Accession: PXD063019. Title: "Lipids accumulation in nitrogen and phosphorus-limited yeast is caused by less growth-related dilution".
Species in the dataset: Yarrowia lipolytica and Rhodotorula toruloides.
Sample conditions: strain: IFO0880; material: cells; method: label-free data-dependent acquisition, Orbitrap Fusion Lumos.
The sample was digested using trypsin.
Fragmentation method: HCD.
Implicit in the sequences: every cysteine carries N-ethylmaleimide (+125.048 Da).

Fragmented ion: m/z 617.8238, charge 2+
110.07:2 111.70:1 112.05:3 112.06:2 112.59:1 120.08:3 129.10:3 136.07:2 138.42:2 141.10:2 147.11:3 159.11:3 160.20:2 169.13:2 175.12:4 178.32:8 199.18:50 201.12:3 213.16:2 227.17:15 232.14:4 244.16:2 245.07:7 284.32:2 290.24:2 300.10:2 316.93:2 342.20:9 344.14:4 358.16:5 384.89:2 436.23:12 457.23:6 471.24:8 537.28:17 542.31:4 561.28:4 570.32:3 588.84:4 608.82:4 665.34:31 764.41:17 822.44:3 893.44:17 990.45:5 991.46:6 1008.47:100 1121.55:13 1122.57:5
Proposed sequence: IIDEVQTGFGR
Assignment confidence: 99%
Theoretical neutral mass: 1233.6354 Da
Precursor error: -1.9 ppm
Share of listed intensity explained: 82%
Precursor neutral mass: 1233.633 Da
Specificity: one end was not made by the enzyme
Order not shown by the fragments: G8-F9
Annotation: y1 (175.12) | y2 (232.14) | y4 (436.23) | y5 (537.28) | y6 (665.34) | y7 (764.41) | y8 (893.44) | y9 (1008.47) | y10 (1121.55) | y10++ (561.28) | b2 (227.17) | b3 (342.20) | b4 (471.24) | b5 (570.32) | y9-H2O (990.45) | a2 (199.18) | prec-H2O++ (608.82) | internal DE (245.07) | internal DEV (344.14) | internal IDE (358.16) | internal IDEV (457.23) | imm(F) (120.08)